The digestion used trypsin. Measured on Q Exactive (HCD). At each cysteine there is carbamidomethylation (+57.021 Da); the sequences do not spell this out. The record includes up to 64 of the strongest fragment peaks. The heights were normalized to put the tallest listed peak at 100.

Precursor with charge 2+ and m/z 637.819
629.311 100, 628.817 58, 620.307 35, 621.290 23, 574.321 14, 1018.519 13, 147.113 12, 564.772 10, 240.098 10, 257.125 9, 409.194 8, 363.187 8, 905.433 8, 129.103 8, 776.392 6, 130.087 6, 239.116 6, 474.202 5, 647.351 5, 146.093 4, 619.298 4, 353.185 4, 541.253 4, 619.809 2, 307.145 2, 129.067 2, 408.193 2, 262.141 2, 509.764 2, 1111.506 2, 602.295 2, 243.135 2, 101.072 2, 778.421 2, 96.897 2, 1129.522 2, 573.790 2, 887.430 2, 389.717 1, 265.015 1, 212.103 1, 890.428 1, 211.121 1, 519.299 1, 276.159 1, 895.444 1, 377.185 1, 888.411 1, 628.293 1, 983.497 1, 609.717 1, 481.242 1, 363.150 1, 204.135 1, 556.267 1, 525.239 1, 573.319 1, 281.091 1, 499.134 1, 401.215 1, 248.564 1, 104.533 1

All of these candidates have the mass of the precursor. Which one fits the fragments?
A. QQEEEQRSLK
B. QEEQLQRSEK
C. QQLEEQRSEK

Answer: C
Per candidate, the matched b and y ions number 6 for A, 8 for B and 13 for C.

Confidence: almost certain
Fragment matches: 629.311 parent-NH3++ | 628.817 parent-H2O++ | 1018.519 y(8)+ | 147.113 y(1)+ | 564.772 b(9)++ | 240.098 b(2)-NH3+ | 257.125 b(2)+ | 363.187 y(3)+ | 905.433 y(7)+ | 129.103 y(1)-H2O+ | 776.392 y(6)+ | 130.087 y(1)-NH3+ | 239.116 b(2)-H2O+ | 647.351 y(5)+ | 353.185 b(3)-NH3+ | 509.764 y(8)++ | 1111.506 b(9)-NH3+ | 243.135 internal LE | 101.072 a(1)+ | 573.790 y(9)++ | 887.430 y(7)-H2O+ | 519.299 y(4)+ | 276.159 y(2)+ | 895.444 b(7)-NH3+ | 888.411 y(7)-NH3+ | 628.293 b(5)+ | 481.242 b(4)-H2O+